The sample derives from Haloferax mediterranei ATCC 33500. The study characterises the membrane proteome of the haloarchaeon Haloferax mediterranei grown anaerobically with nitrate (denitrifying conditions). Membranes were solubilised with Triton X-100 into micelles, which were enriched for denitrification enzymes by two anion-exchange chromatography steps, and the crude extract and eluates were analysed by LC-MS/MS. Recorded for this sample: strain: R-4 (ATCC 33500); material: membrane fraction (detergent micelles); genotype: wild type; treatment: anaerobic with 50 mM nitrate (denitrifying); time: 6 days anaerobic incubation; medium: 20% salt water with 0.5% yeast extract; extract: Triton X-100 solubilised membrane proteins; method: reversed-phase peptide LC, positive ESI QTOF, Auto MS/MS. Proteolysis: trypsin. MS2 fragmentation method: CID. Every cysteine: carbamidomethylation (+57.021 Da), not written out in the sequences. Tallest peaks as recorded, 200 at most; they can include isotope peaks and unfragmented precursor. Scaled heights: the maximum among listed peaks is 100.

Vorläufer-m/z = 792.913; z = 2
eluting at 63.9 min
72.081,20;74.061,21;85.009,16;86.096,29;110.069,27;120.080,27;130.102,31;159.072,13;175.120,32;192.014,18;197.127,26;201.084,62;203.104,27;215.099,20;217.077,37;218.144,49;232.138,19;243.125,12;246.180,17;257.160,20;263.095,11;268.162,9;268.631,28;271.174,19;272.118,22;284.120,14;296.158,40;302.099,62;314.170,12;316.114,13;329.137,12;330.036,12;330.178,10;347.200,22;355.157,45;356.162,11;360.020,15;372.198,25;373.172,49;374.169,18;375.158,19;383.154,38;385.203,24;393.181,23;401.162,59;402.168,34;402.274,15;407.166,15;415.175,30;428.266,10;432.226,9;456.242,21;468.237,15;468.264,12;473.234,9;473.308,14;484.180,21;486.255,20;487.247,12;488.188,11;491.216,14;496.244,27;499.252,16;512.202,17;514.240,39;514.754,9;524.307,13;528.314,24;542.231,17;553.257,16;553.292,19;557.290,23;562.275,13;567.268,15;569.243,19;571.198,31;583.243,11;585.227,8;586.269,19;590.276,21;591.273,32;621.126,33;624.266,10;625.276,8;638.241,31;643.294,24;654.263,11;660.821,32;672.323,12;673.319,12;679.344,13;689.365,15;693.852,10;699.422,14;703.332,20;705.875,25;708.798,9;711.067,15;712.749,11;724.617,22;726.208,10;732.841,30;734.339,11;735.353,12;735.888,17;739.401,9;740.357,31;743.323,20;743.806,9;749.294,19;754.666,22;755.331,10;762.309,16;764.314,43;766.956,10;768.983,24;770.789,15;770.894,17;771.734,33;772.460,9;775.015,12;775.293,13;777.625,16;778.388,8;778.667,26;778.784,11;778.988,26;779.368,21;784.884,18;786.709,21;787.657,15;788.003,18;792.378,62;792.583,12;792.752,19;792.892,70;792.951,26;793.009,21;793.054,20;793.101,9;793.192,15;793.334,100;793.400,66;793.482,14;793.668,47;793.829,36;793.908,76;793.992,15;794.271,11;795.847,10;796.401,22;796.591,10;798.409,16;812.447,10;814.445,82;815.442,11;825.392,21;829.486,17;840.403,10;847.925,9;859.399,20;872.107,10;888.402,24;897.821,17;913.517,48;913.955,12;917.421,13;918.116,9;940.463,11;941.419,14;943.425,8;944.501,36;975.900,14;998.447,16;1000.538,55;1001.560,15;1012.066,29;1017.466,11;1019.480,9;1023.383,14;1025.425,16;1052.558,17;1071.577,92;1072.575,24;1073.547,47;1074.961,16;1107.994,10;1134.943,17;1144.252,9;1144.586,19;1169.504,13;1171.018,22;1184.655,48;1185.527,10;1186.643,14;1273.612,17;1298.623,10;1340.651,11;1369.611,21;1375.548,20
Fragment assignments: 72.081 (Imm-V), 74.061 (Imm-T), 86.096 (Imm-L/I), 175.120 (y(1)), 217.077 (a(2)), 302.099 (b(3)), 330.178 (y(3)-NH3), 347.200 (y(3)), 373.172 (a(4)), 383.154 (b(4)-H2O), 401.162 (b(4)), 402.168 (b(4) 13C), 428.266 (y(4)-H2O), 486.255 (a(5)), 496.244 (b(5)-H2O), 514.240 (b(5)), 528.314 (y(5)-NH3), 567.268 (b(6)-H2O), 672.323 (b(7)), 699.422 (y(7)), 814.445 (y(8)), 815.442 (y(8) 13C), 913.517 (y(9)), 943.425 (b(10)), 1000.538 (y(10)), 1071.577 (y(11)), 1072.575 (y(11) 13C), 1184.655 (y(12))
Potential peptides:
#1 EDGVIASVS[Formyl]GPVVTAR [fair]
Neutral mass: 1583.811 Da